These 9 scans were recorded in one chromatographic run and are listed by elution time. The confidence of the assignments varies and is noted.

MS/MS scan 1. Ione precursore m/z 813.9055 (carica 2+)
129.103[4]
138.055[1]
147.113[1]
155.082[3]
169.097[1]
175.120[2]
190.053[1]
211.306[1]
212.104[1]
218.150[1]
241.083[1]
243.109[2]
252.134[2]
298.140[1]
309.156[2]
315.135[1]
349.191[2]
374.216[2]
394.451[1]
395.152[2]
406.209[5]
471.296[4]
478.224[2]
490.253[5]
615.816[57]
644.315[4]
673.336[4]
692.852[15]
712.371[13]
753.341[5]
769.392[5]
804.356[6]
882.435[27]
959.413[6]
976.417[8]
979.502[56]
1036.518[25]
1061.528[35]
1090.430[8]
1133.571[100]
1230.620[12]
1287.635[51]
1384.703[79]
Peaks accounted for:
y1: 175.120
y4: 374.216
y8: 712.371
y9: 769.392
y10: 882.435
y11: 979.502
y11++: 490.253
y12: 1036.518
y13: 1133.571
y14: 1230.620
y14++: 615.816
y15: 1287.635
y15++: 644.315
y16: 1384.703
y16++: 692.852
b2: 243.109
internal PG: 155.082
internal PGP: 252.134
internal GPPG: 309.156
internal PGPPG: 406.209
Proposed sequence: NQPGPPGPP(ox)GPPGSAGAR
Probability: 75%

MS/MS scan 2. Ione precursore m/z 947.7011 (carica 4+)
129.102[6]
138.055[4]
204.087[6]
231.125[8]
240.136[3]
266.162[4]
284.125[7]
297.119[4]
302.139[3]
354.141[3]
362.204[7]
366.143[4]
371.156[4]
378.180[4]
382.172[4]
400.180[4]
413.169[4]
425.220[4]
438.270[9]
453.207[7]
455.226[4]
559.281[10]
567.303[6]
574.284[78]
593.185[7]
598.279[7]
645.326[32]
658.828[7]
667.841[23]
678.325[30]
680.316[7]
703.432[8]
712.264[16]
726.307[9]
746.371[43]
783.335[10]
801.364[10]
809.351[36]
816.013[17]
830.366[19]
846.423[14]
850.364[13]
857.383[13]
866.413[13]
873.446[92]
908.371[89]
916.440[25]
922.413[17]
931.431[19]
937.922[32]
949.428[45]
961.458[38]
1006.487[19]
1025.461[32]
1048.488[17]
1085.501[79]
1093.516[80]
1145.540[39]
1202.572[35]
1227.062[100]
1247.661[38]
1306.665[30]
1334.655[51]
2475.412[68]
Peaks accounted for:
y3: 362.204
y5: 574.284
y6: 645.326
y7: 746.371
y9: 961.458
y10: 1048.488
y11: 1145.540
y12: 1202.572
y18++: 922.413
y21++: 1085.501
y24++: 1227.062
b2: 266.162
b6: 703.432
b10++: 567.303
b11: 1247.661
b12: 1334.655
b12++: 667.841
y1-H2O: 129.102
y8-NH3: 857.383
b12-H2O++: 658.828
internal PGE: 284.125
internal SPGE: 371.156
internal PVLQ: 438.270
Proposed sequence: KHPVLQTAEENSPGEPQTHTSSQTGPSSQTAPDSQK with an M+1 precursor
Probability: 90%
Modified residues: none | Bonds covered: 15 of 35 | Organism: Toxoplasma gondii

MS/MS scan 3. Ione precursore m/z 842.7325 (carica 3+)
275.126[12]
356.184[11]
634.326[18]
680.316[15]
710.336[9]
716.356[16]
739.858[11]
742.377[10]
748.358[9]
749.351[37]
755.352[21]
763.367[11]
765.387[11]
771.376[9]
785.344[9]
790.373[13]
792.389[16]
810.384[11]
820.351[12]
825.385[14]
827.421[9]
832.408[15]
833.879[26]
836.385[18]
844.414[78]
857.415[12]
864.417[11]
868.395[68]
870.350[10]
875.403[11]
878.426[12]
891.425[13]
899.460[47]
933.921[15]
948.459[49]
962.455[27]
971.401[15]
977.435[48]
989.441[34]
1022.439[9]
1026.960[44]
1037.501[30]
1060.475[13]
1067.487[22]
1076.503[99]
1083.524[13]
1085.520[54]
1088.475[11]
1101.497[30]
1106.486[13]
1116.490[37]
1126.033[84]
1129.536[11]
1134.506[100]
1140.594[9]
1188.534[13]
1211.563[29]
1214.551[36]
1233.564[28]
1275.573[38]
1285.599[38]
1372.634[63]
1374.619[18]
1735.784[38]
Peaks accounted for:
y6: 634.326
y7: 763.367
y8: 891.425
y9: 948.459
y10: 1085.520
y11: 1214.551
y12: 1285.599
y13: 1372.634
y14++: 755.352
y16: 1735.784
y16++: 868.395
y17++: 933.921
y18++: 977.435
y19++: 1026.960
y20++: 1076.503
y21++: 1126.033
b2: 275.126
b3-H2O: 356.184
b21-H2O++: 1101.497
precursor-H2O+++: 836.385
Proposed sequence: HHVVVSMPEHSAEHGQELGGTMR with an M+1 precursor
Probability: 99%
Modified residues: none | Bonds covered: 15 of 22 | Organism: Toxoplasma gondii

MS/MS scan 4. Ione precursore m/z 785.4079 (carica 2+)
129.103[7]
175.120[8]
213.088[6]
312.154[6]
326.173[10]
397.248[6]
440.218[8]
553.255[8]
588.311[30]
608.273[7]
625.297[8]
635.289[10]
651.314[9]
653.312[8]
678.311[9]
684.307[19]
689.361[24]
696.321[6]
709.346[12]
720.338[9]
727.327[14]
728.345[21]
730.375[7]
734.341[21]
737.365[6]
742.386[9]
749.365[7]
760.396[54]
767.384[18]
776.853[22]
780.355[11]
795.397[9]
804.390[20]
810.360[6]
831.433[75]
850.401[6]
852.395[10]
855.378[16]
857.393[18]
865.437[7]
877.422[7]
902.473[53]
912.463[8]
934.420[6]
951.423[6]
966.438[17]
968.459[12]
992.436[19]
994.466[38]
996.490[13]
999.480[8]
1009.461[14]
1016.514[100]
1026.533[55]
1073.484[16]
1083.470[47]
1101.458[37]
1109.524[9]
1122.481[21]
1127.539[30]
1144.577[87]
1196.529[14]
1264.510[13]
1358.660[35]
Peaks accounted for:
y1: 175.120
y6: 588.311
y7: 689.361
y8: 760.396
y9: 831.433
y10: 902.473
y11: 1016.514
y12: 1144.577
y14: 1358.660
b3: 326.173
y8-H2O: 742.386
y11-NH3: 999.480
y12-NH3: 1127.539
internal PD: 213.088
internal PDV: 312.154
internal PDVQ: 440.218
internal PDVQNA: 625.297
Proposed sequence: LPDVQNAAATPASASR with an M+1 precursor
Probability: 99%
Modified residues: none | Bonds covered: 10 of 15 | Organism: Toxoplasma gondii

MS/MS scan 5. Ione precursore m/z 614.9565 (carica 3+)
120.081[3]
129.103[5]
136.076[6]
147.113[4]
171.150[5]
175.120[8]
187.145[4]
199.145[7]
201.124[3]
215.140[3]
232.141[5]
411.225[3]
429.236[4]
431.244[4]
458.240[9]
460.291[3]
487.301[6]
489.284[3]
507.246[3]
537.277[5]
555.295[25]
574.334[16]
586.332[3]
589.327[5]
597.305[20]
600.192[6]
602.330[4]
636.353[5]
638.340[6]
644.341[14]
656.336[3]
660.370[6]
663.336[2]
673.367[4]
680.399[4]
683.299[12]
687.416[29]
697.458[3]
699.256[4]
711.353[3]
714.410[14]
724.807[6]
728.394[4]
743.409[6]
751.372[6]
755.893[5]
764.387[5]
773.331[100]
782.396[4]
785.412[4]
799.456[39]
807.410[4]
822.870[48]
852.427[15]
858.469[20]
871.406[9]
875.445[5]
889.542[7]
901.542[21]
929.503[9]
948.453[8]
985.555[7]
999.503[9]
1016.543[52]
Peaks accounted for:
y1: 175.120
y2: 232.141
y4: 458.240
y5: 555.295
y6: 656.336
y8: 948.453
y12++: 724.807
y13++: 773.331
y14++: 822.870
b2: 199.145
y5-H2O: 537.277
y6-H2O: 638.340
a2: 171.150
imm(Y): 136.076
Proposed sequence: VVVPAEYDEYTPPEGR with a sodium ion in place of a proton (+21.982 Da) (unlocalised)
Probability: 90%
Organism: Toxoplasma gondii

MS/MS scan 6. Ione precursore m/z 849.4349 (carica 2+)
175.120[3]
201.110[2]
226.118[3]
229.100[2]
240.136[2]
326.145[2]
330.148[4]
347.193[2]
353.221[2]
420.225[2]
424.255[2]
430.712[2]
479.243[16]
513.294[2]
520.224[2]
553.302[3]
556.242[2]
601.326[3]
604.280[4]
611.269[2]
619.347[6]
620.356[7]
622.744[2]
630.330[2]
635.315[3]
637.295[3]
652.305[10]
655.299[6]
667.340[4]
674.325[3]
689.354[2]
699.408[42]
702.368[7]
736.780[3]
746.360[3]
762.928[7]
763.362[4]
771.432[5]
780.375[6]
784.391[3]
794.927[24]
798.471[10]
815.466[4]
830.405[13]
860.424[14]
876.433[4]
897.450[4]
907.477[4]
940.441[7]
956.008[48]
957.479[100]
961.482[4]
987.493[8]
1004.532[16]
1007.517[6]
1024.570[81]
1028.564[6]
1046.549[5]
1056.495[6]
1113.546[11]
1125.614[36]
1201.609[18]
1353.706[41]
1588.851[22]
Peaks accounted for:
y3: 347.193
y7: 699.408
y8: 798.471
y10: 1024.570
y11: 1125.614
y13: 1353.706
b5-H2O: 326.145
internal PAA: 240.136
internal TPM: 330.148
internal PAAL: 353.221
internal PAALA: 424.255
internal PAALAE: 553.302
internal PMTPE: 556.242
Proposed sequence: GGAGTPMTPEVPAALAEK with an M+1 precursor
Probability: 75%

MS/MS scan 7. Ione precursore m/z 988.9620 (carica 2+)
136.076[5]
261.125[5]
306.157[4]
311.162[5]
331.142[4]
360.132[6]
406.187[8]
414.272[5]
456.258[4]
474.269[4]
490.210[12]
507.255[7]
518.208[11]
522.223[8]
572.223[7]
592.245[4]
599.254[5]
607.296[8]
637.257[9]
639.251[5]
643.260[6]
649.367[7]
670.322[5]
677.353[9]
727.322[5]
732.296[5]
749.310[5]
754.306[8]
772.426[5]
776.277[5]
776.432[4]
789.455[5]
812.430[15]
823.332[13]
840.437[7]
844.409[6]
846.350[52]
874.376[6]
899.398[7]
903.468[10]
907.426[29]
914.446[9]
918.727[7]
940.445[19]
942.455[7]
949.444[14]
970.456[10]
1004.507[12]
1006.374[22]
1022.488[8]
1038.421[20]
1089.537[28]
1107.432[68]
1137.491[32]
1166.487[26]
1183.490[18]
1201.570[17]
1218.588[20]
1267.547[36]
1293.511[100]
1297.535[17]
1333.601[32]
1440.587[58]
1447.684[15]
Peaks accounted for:
y4: 456.258
y8: 942.455
y9: 1089.537
y11: 1333.601
b3: 331.142
Proposed sequence: AVC(cam)AQLDEFEEEVTHAK with an M+1 precursor
Probability: 70%

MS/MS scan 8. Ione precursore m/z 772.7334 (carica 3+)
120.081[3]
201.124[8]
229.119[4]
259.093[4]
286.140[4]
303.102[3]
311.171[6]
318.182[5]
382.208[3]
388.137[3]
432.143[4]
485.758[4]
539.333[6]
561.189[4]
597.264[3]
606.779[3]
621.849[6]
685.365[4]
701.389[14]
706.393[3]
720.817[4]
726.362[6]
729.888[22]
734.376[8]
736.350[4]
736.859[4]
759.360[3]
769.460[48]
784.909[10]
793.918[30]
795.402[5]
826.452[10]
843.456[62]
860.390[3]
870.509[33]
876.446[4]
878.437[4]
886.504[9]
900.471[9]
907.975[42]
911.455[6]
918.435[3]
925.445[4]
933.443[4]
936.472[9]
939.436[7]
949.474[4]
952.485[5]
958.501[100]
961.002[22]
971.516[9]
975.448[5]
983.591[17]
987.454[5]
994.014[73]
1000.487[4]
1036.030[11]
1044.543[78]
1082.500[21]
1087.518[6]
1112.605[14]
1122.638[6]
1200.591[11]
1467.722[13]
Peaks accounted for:
y10++: 621.849
y12++: 729.888
y13++: 793.918
y14++: 843.456
y15++: 907.975
y16++: 958.501
y17++: 994.014
y18++: 1044.543
b2: 229.119
y5-NH3: 726.362
y13-H2O++: 784.909
y18-NH3++: 1036.030
a2: 201.124
Proposed sequence: DLTATEVQSETALLTW(diox)RPPR
Probability: 35%

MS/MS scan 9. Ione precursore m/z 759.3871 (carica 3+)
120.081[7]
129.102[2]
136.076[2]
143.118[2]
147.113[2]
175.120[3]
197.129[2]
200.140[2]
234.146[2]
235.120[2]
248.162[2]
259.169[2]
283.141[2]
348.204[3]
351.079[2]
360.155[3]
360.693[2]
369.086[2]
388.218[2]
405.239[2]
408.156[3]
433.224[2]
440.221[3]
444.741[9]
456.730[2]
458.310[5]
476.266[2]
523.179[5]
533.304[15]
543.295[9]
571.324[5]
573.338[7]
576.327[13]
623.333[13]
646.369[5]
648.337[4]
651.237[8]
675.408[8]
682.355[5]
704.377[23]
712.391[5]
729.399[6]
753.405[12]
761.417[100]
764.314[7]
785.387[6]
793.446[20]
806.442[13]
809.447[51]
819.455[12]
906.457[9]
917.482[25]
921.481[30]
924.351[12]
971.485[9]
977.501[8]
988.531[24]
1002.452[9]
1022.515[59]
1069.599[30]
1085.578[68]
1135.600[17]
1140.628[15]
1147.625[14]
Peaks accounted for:
y1: 147.113
y2: 234.146
y6: 712.391
y7: 809.447
y9: 1069.599
y10: 1140.628
b2: 200.140
b4: 408.156
b5: 523.179
b6: 651.237
b7: 764.314
b8: 924.351
y1-H2O: 129.102
imm(F): 120.081
Proposed sequence: KAC(triox)GDQLC(cam)VLAFLPHILDSK
Probability: 60%

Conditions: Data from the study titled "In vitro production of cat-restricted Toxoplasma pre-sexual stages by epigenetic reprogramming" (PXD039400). The study covers Homo sapiens and Toxoplasma gondii RH. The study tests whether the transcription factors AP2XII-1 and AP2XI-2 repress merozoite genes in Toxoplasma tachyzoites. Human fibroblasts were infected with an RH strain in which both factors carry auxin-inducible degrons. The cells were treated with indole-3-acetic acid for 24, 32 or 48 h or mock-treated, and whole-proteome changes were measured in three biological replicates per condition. Sample conditions: strain: RH AP2XII-1 mAID / AP2XI-2 mAID; material: infected human foreskin fibroblast cells; genotype: AP2XII-1 and AP2XI-2 conditional double knockdown (auxin-inducible degron); treatment: indole-3-acetic acid (AP2 depletion); time: 48 h; medium: DMEM with 10% fetal bovine serum. Digestion enzyme: trypsin. Measured on Q Exactive HF.